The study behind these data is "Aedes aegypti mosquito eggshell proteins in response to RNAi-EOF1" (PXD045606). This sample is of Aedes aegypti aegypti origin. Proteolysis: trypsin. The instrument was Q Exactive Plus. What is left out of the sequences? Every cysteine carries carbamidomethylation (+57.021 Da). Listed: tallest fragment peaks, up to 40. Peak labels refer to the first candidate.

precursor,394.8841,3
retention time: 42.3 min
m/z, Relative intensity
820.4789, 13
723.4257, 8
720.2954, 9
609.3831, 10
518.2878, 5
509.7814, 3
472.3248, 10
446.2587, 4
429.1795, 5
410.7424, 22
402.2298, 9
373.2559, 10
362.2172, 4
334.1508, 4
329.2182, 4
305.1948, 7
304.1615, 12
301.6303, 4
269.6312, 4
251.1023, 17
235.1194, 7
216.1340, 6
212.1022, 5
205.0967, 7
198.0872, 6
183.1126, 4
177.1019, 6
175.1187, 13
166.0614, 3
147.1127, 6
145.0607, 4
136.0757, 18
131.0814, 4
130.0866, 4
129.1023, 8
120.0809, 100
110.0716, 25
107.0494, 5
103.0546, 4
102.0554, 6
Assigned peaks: 110.07 [imm. H], 120.08 [imm. F], 145.06 [GS internal], 175.12 [y1], 177.10 [a2], 205.10 [b2], 212.10 [PN internal], 305.19 [y5++], 362.22 [y6++], 373.26 [y3], 402.23 [y7-NH3++], 410.74 [y7++], 446.26 [y8++], 472.32 [y4], 518.29 [y10++], 609.38 [y5], 723.43 [y6], 820.48 [y7]
Peptide matches:
  FGSAPNHVVVR - confident
PTMs: none
Monoisotopic mass: 1181.6305 Da
Precursor error: -0.1 ppm
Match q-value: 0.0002
Stretches of unproven order: none